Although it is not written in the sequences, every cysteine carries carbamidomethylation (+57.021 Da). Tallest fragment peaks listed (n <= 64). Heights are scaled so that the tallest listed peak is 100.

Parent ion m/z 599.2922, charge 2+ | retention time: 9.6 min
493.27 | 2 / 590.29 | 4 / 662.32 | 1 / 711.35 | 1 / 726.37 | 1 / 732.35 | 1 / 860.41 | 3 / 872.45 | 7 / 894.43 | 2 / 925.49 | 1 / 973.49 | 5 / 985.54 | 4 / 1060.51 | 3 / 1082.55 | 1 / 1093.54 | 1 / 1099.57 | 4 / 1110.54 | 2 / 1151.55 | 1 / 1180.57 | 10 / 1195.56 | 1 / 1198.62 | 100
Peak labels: y6+ 732.35, y7+ +Q 860.41, y8+ +L 973.49, y9+ +S 1060.51, b8+ 894.43, parent-H2O++ 590.29
Proposed peptides: {"HSLQAVEEER": "high, 90%"}
Chemical formula: C49H80N16O19
Theoretical neutral mass: 1196.5786 Da
Share of listed intensity explained: 11%
Backbone bonds with an ion: 5 of 9
Source protein: Kinesin motor domain-containing protein (PDIGIT_LOCUS701, A0A9W4XDF8)
Protein positions: 1694-1703
Measured neutral mass: 1196.570 Da

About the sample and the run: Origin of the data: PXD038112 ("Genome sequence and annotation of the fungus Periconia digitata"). Sampled organism(s): Periconia digitata. Recorded for this sample: strain: Y3 (CNCM I-4278); material: mycelium. Protein cleavage by trypsin. Spectra were acquired on timsTOF Pro.